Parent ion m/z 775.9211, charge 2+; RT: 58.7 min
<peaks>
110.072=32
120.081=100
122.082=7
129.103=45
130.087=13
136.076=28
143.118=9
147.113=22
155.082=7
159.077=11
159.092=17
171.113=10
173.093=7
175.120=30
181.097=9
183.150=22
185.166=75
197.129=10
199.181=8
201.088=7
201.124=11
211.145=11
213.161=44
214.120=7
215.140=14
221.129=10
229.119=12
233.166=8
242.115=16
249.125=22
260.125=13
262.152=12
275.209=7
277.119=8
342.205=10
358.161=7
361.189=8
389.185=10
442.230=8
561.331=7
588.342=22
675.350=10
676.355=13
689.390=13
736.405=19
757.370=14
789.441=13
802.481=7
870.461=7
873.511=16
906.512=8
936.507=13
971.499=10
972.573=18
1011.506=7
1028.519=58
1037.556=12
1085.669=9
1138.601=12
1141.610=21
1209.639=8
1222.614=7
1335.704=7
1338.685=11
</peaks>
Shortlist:
- LVEATTFLDEATIK	high
Formula: C70H115N15O24
Monoisotopic mass: 1549.8239 Da
Precursor mass error: +2.4 ppm
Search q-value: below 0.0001
Measured neutral mass: 1549.828 Da
Order not shown by the fragments: L1-V2, E10-I13
Fragment annotation: imm. F 120.08, a2 185.17, y1-18 129.10, b2 213.16, y1 147.11, y6 676.36, y7 789.44, y8 936.51, y1-17 130.09, y9 1037.56, y10 1138.60, y12 1338.69, b3 342.21, y11 1209.64, internal-LDE 358.16, y5 561.33

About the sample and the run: The protein sample was treated with trypsin for digestion. Fragmented using HCD.